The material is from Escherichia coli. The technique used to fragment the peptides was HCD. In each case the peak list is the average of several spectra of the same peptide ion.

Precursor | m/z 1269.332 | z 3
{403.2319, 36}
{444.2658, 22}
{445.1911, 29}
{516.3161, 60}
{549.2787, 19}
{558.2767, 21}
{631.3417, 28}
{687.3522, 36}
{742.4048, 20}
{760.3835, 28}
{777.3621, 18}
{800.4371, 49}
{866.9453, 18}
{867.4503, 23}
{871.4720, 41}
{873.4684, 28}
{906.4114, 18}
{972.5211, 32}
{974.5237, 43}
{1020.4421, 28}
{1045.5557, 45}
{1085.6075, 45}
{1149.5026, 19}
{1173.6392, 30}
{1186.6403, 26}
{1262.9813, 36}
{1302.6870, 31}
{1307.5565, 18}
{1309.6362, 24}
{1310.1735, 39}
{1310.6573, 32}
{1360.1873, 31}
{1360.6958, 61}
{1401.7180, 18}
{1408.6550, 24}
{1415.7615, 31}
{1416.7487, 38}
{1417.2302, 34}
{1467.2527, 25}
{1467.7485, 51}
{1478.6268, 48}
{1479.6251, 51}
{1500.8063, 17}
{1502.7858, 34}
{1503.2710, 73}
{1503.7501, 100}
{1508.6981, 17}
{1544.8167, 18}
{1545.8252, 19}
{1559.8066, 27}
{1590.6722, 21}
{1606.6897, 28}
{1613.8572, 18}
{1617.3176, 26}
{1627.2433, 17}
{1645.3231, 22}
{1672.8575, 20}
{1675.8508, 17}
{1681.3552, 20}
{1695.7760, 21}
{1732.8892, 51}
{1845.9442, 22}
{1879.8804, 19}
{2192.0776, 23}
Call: KAM[+15.9949]LQDIATLTGGTVISEEIGM[+15.9949]VLEKATLEDLGQAK
Confidence: high
Theoretical neutral mass: 3804.9741 Da
Bond coverage: 11 of 35
Residues whose order the peaks leave open: K1-E18, E19-V23, G33-K36
Peak identities: 403.2319 [y4] | 516.3161 [y5] | 631.3417 [y6] | 760.3835 [y7] | 873.4684 [y8] | 974.5237 [y9] | 1045.5557 [y10] | 1173.6392 [y11] | 1302.6870 [y12] | 1415.7615 [y13] | 1845.9442 [b18] | 1416.7487 [b27^2] | 1467.2527 [b28^2] | 972.5211 [y18-NH3^2] | 1186.6403 [y22-NH3^2] | 1417.2302 [b27^2 iso1] | 1467.7485 [b28^2 iso1]